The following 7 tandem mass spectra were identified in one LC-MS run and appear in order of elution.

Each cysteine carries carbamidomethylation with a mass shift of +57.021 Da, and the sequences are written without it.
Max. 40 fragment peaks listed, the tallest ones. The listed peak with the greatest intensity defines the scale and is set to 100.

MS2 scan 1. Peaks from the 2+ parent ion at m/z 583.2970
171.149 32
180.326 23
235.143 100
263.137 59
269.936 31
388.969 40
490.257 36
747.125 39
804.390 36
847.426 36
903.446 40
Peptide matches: {"VYVQADEVSR": "probable"}
Precursor mass error: +1.7 ppm
Intensity explained: 58%
Observed mass: 1164.579 Da
Annotated peaks:
mz,ion
235.143,a2+
263.137,b2+
490.257,b4+
804.390,y7+
903.446,y8+

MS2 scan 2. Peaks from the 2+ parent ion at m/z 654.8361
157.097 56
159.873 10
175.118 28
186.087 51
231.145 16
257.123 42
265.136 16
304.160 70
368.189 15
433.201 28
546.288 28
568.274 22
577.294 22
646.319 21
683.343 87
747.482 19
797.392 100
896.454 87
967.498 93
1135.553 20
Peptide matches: {"GVGQAVNHIEER": "confident"}
Precursor mass error: -0.4 ppm
Intensity explained: 88%
Observed mass: 1307.658 Da
Annotated peaks:
mz,ion
157.097,b2+
175.118,y1+
186.087,int GQ
257.123,int GQA
304.160,y2+
433.201,y3+
546.288,y4+
568.274,y10-NH3++
646.319,p-NH3++
683.343,y5+
797.392,y6+
896.454,y7+
967.498,y8+
1135.553,y10-NH3+

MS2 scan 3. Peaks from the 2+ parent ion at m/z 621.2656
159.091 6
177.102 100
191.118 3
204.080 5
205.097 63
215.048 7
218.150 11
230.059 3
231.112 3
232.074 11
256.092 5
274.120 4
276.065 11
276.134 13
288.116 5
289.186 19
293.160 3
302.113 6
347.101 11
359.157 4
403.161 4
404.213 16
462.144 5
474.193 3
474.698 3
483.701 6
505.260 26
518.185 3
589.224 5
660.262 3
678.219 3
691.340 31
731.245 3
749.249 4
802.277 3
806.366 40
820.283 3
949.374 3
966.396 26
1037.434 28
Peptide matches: {"GFACDWTDAAK": "confident"}
Precursor mass error: -1.3 ppm
Intensity explained: 90%
Observed mass: 1240.517 Da
Annotated peaks:
mz,ion
159.091,immonium W
177.102,a2+
204.080,int AC-CO
205.097,b2+
218.150,y2+
232.074,int AC
274.120,int DW-CO
276.065,int CD
276.134,b3+
288.116,int TDA
289.186,y3+
302.113,int DW
347.101,int ACD
359.157,int TDAA
403.161,int DWT
404.213,y4+
462.144,int CDW
474.698,y8-H2O++
483.701,y8++
505.260,y5+
518.185,int DWTD
691.340,y6+
806.366,y7+
949.374,y8-NH3+
966.396,y8+
1037.434,y9+

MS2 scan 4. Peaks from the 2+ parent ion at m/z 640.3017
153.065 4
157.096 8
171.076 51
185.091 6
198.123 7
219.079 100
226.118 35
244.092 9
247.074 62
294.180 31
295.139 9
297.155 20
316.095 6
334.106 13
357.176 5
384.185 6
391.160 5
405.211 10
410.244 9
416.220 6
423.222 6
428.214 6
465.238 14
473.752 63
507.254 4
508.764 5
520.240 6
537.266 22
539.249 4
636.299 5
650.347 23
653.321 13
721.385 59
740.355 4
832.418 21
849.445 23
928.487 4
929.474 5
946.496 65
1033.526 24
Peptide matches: {"DMSPQALNEFK": "confident"}
Precursor mass error: -2.0 ppm
Intensity explained: 88%
Observed mass: 1278.589 Da
Annotated peaks:
mz,ion
157.096,int SP-CO
185.091,int SP
198.123,int PQ-CO
219.079,a2+
226.118,int PQ
244.092,int NE
247.074,b2+
294.180,y2+
297.155,int PQA
316.095,b3-H2O+
334.106,b3+
357.176,int LNE
384.185,int SPQA
391.160,int NEF
405.211,y3-H2O+
416.220,y7-H2O++
423.222,y3+
428.214,int ALNE
465.238,y8-NH3++
473.752,y8++
520.240,y4-NH3+
537.266,y4+
650.347,y5+
653.321,int PQALNE
721.385,y6+
832.418,y7-NH3+
849.445,y7+
928.487,y8-H2O+
929.474,y8-NH3+
946.496,y8+
1033.526,y9+

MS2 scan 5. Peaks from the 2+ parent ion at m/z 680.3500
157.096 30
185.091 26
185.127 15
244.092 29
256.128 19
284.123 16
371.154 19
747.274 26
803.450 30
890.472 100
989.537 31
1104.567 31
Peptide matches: {"SPADVSWTEVIR": "probable"}
Precursor mass error: +1.8 ppm
Intensity explained: 73%
Observed mass: 1358.685 Da
Annotated peaks:
mz,ion
157.096,a2+
185.091,b2+
256.128,b3+
284.123,int PAD
371.154,b4+
890.472,y7+
989.537,y8+
1104.567,y9+

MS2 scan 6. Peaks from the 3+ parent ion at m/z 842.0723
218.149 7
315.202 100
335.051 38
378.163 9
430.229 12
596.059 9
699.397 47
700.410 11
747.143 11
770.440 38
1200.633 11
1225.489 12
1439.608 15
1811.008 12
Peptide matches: {"AGAEGFNAASGEYVDMLAAGIVDPAK": "probable"}
Precursor mass error: -0.0 ppm
Intensity explained: 72%
Observed mass: 2523.195 Da
Annotated peaks:
mz,ion
218.149,y2+
315.202,y3+
378.163,int YVD
430.229,y4+
699.397,y7+
770.440,y8+
1200.633,y12+
1439.608,b15+

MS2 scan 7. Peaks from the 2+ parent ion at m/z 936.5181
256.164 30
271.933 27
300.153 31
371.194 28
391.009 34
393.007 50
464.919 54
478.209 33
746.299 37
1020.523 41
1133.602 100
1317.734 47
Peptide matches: {"AALADIAILTGGTLISEDK": "probable"}
Precursor mass error: -1.9 ppm
Intensity explained: 60%
Observed mass: 1871.022 Da
Annotated peaks:
mz,ion
256.164,b3+
300.153,int LAD
371.194,int ALAD
478.209,y4+
1020.523,y10+
1133.602,y11+
1317.734,y13+

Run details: The digest was prepared with trypsin. The spectra were recorded on Q Exactive.